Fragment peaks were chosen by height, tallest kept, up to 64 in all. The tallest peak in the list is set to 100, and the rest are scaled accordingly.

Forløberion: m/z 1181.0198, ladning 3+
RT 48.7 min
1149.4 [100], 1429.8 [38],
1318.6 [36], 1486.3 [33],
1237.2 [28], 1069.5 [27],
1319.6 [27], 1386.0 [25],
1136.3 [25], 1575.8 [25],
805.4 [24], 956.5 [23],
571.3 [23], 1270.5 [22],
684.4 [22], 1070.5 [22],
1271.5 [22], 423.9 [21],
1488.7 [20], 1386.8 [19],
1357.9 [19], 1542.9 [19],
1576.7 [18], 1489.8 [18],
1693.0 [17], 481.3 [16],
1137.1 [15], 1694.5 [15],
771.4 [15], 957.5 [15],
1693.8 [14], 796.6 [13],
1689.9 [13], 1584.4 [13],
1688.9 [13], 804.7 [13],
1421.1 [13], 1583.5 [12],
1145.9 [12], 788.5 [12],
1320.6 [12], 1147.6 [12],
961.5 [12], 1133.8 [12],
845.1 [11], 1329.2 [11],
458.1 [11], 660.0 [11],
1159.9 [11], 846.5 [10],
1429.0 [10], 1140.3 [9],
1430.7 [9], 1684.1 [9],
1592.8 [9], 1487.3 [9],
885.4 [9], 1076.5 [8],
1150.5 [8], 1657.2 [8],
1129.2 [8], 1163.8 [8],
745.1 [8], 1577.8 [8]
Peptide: [+229.1629]-EVILSGGAINSPQLLMLSGIGNADDLK[+229.1629]K[+229.1629], probability 0.99
Modifications: a TMT 6/10/11-plex tag on the N-terminus, a TMT 6/10/11-plex tag on K27 and a TMT 6/10/11-plex tag on K28 | Explained intensity: 62% | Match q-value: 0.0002 | Species: Homo sapiens | Neutral mass: 3540.038 Da
Ions assigned:
423.9	y3(2+)
458.1	b2
481.3	y4(2+)
571.3	b3
660.0	y8(2+)
684.4	b4
745.1	y10(2+)
771.4	b5
788.5	y11(2+)
805.4	b14(2+)
845.1	y12(2+)
846.5	y3
885.4	b7
956.5	b8
957.5	b8 iso1
961.5	y4
1069.5	b9
1070.5	b9 iso1
1076.5	y5
1136.3	y17(2+)
1147.6	y6
1237.2	y19(2+)
1270.5	b11
1271.5	b11 iso1
1318.6	y8
1319.6	y8 iso1
1329.2	y21(2+)
1386.0	y23(2+)
1429.8	y24(2+)
1486.3	y25(2+)
1488.7	y10
1489.8	y10 iso1
1575.8	y11
1576.7	y11 iso1
1688.9	y12
1689.9	y12 iso1

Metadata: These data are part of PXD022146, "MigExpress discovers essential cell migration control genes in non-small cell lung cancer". The biological material was derived from Homo sapiens. Recorded for this sample: material: cultured cells (cell lysate); medium: RPMI with 10% FBS. Protein cleavage by trypsin. The fragmentation method was CID, and the measurements were made on Orbitrap Fusion Lumos. Fragment masses are of low resolution, good to about 0.5 m/z.